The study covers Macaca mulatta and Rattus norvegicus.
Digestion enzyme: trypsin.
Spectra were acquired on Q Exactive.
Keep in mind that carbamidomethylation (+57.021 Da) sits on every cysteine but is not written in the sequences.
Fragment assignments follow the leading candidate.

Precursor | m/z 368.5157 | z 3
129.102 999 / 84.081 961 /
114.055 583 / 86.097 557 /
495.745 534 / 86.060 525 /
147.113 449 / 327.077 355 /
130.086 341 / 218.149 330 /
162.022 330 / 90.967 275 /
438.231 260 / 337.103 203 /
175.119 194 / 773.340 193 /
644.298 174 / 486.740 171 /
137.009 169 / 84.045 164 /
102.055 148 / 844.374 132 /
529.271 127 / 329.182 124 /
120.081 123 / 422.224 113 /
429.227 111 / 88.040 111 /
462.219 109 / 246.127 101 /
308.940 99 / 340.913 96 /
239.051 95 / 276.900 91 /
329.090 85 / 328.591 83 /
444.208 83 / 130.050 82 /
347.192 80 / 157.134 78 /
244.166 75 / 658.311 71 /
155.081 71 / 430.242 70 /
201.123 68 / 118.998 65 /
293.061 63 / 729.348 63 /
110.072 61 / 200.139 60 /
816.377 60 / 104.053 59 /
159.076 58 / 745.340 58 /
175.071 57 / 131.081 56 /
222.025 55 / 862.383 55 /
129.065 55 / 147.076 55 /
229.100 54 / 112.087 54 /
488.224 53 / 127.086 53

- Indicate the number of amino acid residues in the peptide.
  9 residues long.

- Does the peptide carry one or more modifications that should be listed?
  Yes, it has acetylation on the N-terminus.

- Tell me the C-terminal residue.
  K, that is, lysine.

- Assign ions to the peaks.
  129.102 -> y1-H2O, 84.081 -> K-NH3 immonium, 114.055 -> b1, 495.745 -> y8++, 86.060 -> a1, 147.113 -> y1, 130.086 -> y1-NH3, 218.149 -> y2, 438.231 -> y7++, 486.740 -> y8-H2O++, 84.045 -> E-H2O immonium, 102.055 -> E immonium, 529.271 -> int DERK, 329.182 -> y3-H2O, 429.227 -> y7-H2O++, 88.040 -> D immonium, 462.219 -> y4, 444.208 -> y4-H2O, 347.192 -> y3, 201.123 -> y2-NH3, 200.139 -> y2-H2O, 112.087 -> R-NH3 immonium

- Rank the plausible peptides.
  [Acetyl]-ADERKDEAK
Posterior probability: 0.99
Other possibilities: none in contention

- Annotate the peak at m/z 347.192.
  The ion observed at m/z 347.192 is y3. It represents the last 3 residues (EAK), charge 1+.